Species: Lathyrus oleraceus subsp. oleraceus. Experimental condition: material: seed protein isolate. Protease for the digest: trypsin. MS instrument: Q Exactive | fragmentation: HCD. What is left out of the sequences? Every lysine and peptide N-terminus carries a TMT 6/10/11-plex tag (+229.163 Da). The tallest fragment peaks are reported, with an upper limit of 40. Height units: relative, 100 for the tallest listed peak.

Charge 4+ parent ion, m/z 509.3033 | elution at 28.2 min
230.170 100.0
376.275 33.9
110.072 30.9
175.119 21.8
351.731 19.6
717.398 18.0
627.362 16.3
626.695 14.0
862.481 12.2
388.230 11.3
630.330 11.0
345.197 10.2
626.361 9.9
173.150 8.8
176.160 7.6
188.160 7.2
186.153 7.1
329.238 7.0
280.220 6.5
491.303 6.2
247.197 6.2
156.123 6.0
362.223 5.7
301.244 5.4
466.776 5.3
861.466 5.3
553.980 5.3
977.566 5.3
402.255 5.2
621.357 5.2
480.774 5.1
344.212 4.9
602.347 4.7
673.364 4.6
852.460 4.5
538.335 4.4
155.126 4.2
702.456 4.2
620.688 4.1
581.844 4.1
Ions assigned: 376.275 [y1 +K]; 491.303 [y2 +D]; 717.398 [y4 +PE]; 602.347 [y6++ +EK]; 702.456 [b2 +KD]; 351.731 [b2++]; 480.774 [b4++ +EE]; 230.170 [tag ion]
Suggested sequence: KDEEKPEDK
ID confidence: 99%
Elemental formula: C78[13C]16H156N16[15N]4O28
Error: +1.2 ppm
Backbone bonds with an ion: 6 of 8
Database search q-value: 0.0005
Stretches of unproven order: K1-D2, P6-E7